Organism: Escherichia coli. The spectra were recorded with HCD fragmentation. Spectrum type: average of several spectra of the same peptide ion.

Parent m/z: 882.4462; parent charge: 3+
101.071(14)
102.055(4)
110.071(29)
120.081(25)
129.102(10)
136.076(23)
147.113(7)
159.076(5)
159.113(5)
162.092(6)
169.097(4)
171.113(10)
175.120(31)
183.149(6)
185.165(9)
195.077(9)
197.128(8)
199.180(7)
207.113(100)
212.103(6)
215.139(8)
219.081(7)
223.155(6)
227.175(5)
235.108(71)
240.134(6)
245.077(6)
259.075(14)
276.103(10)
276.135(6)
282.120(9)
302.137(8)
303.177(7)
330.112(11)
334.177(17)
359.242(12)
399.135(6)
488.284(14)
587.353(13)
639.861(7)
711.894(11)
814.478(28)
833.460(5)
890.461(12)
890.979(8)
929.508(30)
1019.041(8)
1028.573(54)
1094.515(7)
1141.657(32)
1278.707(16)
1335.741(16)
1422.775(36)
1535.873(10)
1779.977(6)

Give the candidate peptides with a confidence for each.
1) SFVQM(ox)ASVDEISGHIVDNIVELAR - 99%

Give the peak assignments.
101.071 = immonium Q, 102.055 = immonium E, 110.071 = immonium H, 120.081 = immonium F, 159.076 = AS internal, 175.120 = y1, 207.113 = a2, 219.081 = M(ox)A internal, 235.108 = b2, 245.077 = DE internal, 276.103 = QM(ox) internal, 282.120 = SGH internal, 302.137 = SVD internal, 334.177 = b3, 359.242 = y3, 488.284 = y4, 587.353 = y5, 639.861 = y11^2+, 711.894 = y13^2+, 814.478 = y7, 890.461 = y16^2+, 929.508 = y8, 1019.041 = y19^2+, 1028.573 = y9, 1141.657 = y10, 1278.707 = y11, 1335.741 = y12, 1422.775 = y13, 1535.873 = y14

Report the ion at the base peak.
Assignment for m/z 207.113: a2, i.e. the first 2 residues (SF), charge 1+, minus CO.

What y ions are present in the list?
y1, y3, y4, y5, y7, y8, y9, y10, y11, y12, y13, y14, y16 and y19.